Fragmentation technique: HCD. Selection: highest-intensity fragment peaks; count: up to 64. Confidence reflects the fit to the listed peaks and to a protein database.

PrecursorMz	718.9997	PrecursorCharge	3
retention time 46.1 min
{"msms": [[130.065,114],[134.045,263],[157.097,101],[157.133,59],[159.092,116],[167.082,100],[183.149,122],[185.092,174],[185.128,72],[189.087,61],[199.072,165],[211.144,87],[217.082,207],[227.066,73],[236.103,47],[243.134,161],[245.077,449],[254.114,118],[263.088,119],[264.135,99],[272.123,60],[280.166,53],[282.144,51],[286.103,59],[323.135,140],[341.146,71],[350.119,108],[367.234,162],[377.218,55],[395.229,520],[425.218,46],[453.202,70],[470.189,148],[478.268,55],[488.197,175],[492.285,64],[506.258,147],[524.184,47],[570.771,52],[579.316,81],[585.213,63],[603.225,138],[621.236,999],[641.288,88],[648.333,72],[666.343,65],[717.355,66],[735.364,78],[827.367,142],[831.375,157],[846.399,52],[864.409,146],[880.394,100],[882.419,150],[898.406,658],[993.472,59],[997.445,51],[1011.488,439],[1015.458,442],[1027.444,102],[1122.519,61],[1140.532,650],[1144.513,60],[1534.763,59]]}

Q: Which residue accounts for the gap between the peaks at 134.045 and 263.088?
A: The gap comes to 129.043. The residue that fits is glutamate (E), residue mass 129.043.

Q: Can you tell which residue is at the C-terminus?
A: D (aspartate).

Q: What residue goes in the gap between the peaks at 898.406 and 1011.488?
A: Gap of 113.082 observed, consistent with residue mass 113.084 for leucine or isoleucine (L/I).

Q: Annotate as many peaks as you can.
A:
mz,ion
621.236,y6
898.406,b8
1140.532,b10
395.229,int PSPL
245.077,y2-H2O
1015.458,y10
1011.488,b9
134.045,y1
217.082,int TD
488.197,int PSSSE
185.092,int PS
199.072,int TD-H2O
243.134,int LE
831.375,y8
827.367,b7
603.225,y6-H2O
183.149,int PL-CO
263.088,y2
254.114,int PSS-H2O
159.092,W immonium
350.119,y3
157.097,int PS-CO
880.394,b8-H2O
167.082,int PS-H2O
264.135,int PSP-H2O
641.288,b6
211.144,int PL
579.316,int PSPLPS
185.128,int AL
492.285,int PSPLP
189.087,int TD-CO
1122.519,b10-H2O
1144.513,y11
272.123,int PSS
993.472,b9-H2O
157.133,int AL-CO
1534.763,b14
570.771,b10++
282.144,int PSP
997.445,y10-H2O
524.184,y5
425.218,b4

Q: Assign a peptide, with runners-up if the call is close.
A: SSLHTDWALEPSPLPSSSED, probability 99%

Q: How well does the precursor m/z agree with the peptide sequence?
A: Theoretical m/z = 718.9990, thus error = +0.9 ppm.

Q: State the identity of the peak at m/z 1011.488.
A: Peak at m/z 1011.488, assigned b9: the first 9 residues (SSLHTDWAL), charge 1+.

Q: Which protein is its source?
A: Rho GTPase-activating protein 22 (ARHGAP22, Q7Z5H3), residues 541 to 560.